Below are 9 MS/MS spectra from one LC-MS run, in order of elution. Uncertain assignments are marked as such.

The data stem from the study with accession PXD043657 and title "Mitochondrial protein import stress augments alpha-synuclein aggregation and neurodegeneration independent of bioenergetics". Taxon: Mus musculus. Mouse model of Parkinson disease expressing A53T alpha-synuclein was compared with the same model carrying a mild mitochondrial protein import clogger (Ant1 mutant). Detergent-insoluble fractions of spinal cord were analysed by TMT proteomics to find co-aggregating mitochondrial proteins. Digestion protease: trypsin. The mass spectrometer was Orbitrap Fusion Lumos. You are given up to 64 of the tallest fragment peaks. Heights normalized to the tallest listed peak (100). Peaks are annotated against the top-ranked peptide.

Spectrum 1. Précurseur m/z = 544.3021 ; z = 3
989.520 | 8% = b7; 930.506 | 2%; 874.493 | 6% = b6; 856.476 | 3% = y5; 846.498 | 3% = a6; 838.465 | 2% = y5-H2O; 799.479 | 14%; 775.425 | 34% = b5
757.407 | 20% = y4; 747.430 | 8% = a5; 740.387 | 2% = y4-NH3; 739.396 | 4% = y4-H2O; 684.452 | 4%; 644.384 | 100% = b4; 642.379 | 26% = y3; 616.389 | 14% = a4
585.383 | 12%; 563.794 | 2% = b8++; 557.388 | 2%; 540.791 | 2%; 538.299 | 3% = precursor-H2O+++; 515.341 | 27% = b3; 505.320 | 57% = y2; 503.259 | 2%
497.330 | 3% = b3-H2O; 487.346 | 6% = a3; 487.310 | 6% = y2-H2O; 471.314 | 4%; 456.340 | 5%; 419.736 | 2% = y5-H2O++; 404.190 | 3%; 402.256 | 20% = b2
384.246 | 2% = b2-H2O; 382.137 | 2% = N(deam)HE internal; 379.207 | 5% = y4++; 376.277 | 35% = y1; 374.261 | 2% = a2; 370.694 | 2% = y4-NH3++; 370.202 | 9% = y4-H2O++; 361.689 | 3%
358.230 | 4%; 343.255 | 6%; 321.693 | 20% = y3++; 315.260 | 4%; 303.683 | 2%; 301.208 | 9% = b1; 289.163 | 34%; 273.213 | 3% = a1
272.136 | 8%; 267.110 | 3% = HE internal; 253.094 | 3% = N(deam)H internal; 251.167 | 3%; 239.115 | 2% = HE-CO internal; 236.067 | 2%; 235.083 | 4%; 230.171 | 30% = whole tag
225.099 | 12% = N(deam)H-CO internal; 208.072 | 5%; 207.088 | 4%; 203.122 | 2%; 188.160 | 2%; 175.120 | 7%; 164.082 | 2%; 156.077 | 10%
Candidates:
#1 (tmt)-ATLEMVN(deam)HEK(tmt) (0.99)
Precursor error: +2.6 ppm
Matched intensity: 77%
Bonds covered: 9 of 9

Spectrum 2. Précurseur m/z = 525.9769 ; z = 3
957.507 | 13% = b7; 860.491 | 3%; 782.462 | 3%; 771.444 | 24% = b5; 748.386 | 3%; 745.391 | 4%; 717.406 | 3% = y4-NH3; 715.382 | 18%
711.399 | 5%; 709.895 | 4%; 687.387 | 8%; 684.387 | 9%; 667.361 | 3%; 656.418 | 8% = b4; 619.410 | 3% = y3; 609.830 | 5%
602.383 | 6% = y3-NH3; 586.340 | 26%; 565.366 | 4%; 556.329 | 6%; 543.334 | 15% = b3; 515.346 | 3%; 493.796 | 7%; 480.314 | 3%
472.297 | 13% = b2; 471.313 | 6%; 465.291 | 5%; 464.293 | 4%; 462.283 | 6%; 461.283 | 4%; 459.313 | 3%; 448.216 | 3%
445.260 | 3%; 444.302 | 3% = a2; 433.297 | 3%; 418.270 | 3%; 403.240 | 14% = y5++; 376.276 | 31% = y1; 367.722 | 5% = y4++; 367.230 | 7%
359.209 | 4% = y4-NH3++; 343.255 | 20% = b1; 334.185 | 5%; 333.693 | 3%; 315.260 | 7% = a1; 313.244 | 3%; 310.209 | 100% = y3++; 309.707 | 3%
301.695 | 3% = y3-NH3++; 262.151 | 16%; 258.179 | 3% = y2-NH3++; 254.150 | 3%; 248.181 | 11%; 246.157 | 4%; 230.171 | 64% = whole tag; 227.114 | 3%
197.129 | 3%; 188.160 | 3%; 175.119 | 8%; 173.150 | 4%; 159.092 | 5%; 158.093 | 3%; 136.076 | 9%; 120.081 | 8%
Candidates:
#1 (tmt)-LEALDAN(deam)SRK(tmt) (0.99)
Precursor error: +3.5 ppm
Matched intensity: 57%
Bonds covered: 8 of 9

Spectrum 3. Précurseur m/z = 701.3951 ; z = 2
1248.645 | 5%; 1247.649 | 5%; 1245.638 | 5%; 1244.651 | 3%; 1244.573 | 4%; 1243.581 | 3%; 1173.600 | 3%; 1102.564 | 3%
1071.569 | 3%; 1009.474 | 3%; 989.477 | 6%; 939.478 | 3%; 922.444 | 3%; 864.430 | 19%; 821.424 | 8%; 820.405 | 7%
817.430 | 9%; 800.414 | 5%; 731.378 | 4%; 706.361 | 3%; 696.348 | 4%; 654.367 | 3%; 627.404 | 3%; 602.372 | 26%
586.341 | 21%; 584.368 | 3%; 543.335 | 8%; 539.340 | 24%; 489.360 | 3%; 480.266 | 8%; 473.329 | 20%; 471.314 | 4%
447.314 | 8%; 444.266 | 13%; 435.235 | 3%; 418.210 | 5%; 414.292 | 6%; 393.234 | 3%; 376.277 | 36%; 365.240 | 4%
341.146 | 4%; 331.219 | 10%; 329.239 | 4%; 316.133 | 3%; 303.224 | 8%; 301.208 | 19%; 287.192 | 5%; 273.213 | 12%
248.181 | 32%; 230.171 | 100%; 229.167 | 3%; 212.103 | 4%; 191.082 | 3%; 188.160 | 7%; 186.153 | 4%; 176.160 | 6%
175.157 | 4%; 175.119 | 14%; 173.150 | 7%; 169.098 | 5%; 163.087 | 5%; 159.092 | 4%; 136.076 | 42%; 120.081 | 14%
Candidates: no confident match

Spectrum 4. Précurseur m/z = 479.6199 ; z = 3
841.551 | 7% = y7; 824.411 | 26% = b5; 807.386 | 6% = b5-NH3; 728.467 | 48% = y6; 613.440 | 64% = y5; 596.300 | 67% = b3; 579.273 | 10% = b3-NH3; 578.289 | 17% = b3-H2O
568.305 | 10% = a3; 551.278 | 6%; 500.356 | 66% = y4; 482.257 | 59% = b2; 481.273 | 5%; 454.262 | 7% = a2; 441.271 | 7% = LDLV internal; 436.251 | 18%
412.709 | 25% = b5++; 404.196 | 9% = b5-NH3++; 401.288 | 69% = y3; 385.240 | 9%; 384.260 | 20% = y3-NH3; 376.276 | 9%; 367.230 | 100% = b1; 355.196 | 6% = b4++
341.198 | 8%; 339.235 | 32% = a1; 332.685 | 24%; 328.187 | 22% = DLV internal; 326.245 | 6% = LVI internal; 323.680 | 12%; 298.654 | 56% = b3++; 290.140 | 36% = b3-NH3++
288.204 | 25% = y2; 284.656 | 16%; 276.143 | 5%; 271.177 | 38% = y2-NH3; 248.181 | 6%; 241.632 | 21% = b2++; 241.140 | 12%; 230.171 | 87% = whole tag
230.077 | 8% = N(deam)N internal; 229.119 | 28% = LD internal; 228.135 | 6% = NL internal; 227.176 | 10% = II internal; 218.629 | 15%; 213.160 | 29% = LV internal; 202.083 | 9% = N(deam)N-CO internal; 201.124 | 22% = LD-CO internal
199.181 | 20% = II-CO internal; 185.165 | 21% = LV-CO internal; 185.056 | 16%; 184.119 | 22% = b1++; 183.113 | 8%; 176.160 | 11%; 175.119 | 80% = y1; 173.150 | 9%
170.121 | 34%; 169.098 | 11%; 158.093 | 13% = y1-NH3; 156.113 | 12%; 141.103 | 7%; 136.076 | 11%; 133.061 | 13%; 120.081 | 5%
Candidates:
#1 (tmt)-HN(deam)NLDLVIIR (0.60)
#2 (tmt)-HNN(deam)LDLVIIR (0.40)

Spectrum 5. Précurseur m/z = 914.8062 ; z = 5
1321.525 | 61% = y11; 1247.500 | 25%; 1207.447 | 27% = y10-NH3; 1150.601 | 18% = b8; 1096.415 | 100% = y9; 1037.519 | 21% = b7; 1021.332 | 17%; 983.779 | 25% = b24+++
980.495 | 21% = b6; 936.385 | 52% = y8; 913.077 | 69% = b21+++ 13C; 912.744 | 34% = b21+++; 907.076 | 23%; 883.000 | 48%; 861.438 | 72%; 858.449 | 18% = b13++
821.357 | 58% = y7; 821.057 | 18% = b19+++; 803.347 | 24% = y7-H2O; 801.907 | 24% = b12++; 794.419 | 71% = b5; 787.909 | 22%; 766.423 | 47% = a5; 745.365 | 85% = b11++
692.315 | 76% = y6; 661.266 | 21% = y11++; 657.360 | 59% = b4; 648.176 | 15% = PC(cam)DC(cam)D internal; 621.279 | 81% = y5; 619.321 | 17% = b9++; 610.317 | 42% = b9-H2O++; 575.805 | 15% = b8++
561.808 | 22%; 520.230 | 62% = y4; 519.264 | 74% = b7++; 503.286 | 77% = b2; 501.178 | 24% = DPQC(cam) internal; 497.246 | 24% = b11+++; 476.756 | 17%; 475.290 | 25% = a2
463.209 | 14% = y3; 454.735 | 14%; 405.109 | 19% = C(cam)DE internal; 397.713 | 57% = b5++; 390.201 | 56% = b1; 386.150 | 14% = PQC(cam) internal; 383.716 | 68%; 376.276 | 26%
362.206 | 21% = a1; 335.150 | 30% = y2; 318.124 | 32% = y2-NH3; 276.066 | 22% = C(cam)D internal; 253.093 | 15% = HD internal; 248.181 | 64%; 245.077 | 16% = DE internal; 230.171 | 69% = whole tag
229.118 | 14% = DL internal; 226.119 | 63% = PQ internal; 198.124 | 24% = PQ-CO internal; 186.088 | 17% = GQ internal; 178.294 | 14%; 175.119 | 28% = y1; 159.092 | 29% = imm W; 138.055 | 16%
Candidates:
#1 (tmt)-C(cam)LPGHWGLSHDLLGC(cam)RPC(cam)DC(cam)DVGGALDPQC(cam)DEATGQC(cam)R isolated at M+1 (0.45)
#2 (tmt)-C(cam)LPGHWGLSHDLLGC(cam)R(cit)PC(cam)DC(cam)DVGGALDPQC(cam)DEATGQC(cam)R (0.45)

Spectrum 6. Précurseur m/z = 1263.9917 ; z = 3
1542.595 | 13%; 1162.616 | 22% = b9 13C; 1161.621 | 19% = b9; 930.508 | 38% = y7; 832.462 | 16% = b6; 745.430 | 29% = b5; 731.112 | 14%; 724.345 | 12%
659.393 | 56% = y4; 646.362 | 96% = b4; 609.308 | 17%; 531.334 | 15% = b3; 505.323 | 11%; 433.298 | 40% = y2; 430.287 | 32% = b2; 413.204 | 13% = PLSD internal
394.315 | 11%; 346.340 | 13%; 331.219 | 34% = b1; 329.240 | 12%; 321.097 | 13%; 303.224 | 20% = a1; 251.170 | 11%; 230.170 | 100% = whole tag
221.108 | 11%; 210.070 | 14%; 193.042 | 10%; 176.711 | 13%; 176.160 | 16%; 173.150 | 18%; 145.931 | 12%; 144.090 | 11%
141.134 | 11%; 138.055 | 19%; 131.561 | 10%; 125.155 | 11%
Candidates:
#1 (tmt)-TVTDVSTIDGNAAELVSGRPLSDTTEPSSPEGK(tmt) isolated at M+1 (0.90)
Matched intensity: 65%
Bonds covered: 10 of 32

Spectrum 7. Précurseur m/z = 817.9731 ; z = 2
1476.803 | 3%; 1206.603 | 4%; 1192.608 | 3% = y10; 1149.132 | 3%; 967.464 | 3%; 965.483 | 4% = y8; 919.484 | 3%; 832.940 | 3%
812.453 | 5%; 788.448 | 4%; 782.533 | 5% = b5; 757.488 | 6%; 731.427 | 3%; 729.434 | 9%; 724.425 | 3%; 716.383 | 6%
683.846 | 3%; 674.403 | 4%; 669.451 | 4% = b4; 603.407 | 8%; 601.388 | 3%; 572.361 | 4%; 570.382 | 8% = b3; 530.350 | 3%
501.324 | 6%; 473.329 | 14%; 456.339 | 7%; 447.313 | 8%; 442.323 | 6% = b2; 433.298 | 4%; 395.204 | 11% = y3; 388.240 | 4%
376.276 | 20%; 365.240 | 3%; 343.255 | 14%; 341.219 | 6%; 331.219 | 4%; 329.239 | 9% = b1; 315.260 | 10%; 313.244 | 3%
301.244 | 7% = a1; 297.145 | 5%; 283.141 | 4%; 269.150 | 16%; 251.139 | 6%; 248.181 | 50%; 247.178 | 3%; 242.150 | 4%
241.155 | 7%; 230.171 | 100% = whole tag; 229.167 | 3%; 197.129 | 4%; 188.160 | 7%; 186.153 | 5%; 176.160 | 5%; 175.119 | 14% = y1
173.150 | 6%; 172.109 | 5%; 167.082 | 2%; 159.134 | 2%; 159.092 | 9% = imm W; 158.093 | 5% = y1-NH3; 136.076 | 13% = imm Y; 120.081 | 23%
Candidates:
#1 (tmt)-VLQVIVWGDYGR isolated at M+1 (0.99)
Matched intensity: 37%
Bonds covered: 7 of 11

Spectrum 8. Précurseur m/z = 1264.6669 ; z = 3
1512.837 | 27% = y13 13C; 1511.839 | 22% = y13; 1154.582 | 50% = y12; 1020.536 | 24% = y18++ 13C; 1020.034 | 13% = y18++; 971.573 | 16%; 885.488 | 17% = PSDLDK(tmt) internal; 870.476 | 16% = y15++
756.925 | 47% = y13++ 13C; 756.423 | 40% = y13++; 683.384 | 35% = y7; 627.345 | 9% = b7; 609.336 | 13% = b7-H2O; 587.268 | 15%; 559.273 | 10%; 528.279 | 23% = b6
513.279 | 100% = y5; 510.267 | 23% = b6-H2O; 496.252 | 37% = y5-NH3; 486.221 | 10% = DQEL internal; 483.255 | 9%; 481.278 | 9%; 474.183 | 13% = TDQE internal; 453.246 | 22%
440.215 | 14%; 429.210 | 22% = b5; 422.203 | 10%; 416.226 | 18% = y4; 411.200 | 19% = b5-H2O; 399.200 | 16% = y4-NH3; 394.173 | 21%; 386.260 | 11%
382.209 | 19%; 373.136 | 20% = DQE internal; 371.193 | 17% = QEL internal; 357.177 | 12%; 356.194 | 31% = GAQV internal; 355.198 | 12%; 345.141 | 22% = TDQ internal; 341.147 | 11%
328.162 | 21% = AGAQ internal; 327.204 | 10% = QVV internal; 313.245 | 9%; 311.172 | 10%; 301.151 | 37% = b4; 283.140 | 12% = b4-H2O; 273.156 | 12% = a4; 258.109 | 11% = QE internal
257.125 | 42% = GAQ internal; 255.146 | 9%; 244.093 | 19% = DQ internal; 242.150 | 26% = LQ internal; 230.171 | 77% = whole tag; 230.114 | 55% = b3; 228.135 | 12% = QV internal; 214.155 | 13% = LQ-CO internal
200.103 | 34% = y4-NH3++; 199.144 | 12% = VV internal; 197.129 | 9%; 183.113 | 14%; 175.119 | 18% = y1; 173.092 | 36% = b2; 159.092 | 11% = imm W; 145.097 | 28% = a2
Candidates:
#1 TAGAQVVLTDQELQLWPSDLDK(tmt)PSASEGLPPGSR (0.90)
Precursor error: +5.5 ppm
Matched intensity: 83%
Bonds covered: 14 of 33

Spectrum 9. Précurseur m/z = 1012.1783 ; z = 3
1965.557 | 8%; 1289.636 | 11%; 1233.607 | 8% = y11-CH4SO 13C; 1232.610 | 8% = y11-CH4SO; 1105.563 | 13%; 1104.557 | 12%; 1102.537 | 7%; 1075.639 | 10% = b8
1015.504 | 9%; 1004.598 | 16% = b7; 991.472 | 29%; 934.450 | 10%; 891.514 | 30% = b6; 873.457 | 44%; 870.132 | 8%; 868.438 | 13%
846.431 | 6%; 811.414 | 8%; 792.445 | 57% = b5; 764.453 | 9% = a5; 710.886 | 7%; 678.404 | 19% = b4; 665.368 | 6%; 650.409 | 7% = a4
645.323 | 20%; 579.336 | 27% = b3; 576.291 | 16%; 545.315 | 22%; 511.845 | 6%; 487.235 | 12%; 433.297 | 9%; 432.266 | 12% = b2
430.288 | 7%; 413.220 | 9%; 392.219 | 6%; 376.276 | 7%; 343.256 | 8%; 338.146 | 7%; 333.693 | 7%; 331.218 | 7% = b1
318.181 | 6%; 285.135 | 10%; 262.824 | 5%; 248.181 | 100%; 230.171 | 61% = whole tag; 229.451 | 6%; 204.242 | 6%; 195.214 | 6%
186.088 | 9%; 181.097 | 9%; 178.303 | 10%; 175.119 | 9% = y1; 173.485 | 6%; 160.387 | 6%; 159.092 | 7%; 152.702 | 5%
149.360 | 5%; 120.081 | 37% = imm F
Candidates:
#1 (tmt)-TTFVNVIASGQFNEDM(ox)IPTVGFNMR isolated at M+1 (0.60)
#2 (tmt)-TTFVNVIASGQFNEDMIPTVGFNM(ox)R isolated at M+1 (0.25)
#3 (tmt)-TTFVNVIASGQFNEDMIP(ox)TVGFNMR isolated at M+1 (0.05)